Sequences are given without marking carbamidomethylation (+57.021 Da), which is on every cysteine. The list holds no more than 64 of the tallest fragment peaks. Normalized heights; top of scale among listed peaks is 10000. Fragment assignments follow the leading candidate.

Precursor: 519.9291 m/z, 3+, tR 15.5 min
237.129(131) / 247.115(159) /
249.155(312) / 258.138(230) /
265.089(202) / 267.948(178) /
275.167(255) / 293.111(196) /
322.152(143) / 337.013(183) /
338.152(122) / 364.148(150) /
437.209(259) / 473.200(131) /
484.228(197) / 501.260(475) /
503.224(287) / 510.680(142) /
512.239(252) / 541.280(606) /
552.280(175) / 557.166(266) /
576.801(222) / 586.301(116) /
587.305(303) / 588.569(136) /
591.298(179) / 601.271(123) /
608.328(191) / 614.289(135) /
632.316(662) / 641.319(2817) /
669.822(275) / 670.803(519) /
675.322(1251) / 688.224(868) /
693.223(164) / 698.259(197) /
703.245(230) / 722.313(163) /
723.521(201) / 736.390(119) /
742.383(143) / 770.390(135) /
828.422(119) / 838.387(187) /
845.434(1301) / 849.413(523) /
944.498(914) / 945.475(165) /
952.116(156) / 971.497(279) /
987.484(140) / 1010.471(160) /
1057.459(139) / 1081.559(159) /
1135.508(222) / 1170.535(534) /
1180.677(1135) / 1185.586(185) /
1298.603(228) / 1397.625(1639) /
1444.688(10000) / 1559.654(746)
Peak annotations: 1444.688 [y13] | 641.319 [y12^2] | 845.434 [y8] | 675.322 [y6] | 944.498 [y9] | 632.316 [y12-18^2] | 541.280 [y10^2] | 501.260 [y4] | 249.155 [a2] | 437.209 [int. EAHV] | 275.167 [y2] | 258.138 [y2-17] | 576.801 [y11^2] | 484.228 [y4-17] | 293.111 [int. YE] | 1081.559 [y10] | 364.148 [int. YEA] | 742.383 [a7] | 770.390 [b7] | 614.289 [b5] | 828.422 [y8-17]
Putative IDs:
  IYEAHVGISSPEQK (99%)
Modifications: none
Molecular formula: C69H108N18O23
Monoisotopic mass: 1556.7835 Da
Matched intensity: 62%
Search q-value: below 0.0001
From protein: 1,4-alpha-glucan-branching enzyme (PDIGIT_LOCUS4141, A0A9W4U7Z1)
Residues: 197-210
Taxon: Periconia digitata
Order taken from the database: P11-E12, Q13-K14

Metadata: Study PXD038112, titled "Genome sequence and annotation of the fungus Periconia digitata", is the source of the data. Taxonomy: Periconia digitata. Recorded for this sample: strain: Y3 (CNCM I-4278); material: mycelium. Proteins were digested with trypsin. Mass spectrometer: timsTOF Pro.